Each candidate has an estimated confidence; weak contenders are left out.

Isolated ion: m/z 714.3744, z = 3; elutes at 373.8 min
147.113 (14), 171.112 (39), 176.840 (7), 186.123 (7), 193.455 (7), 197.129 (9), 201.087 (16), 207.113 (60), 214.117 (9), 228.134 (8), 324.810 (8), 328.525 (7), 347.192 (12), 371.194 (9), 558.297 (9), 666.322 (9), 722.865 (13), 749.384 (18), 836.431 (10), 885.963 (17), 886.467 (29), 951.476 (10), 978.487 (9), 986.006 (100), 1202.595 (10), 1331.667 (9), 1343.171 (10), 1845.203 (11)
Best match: AVAEVNLIEAEEQRELAEK, 0.90
Calculated mass: 2140.1012 Da | Precursor error: +0.1 ppm | Explained intensity: 63% | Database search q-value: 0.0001 | From protein: PH domain-containing protein (TRIADDRAFT_61339, B3SAQ2) | Location: 361-379 | Observed mass: 2140.101 Da | Residues the ladder does not order: A1-V2, A3-E4, N6-L7, A10-L16, A17-E18
Peak labels:
147.113 14 y(1)
171.112 39 b(2)
176.840 7 ?
186.123 7 int VN-CO
193.455 7 ?
197.129 9 ?
201.087 16 int AE
207.113 60 ?
214.117 9 int VN
228.134 8 int NL
324.810 8 ?
328.525 7 ?
347.192 12 y(3)
371.194 9 b(4)
558.297 9 ?
666.322 9 y(11)++
722.865 13 y(12)++
749.384 18 ?
836.431 10 y(14)++
885.963 17 y(15)++
886.467 29 y(15)++ isotope
951.476 10 ?
978.487 9 ?
986.006 100 y(17)++
1202.595 10 y(10)
1331.667 9 ?
1343.171 10 ?
1845.203 11 ?

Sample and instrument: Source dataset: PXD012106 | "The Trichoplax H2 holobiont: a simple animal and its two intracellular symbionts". Organism(s): Trichoplax sp. H2. Digested with trypsin. These are HCD spectra acquired on Q Exactive.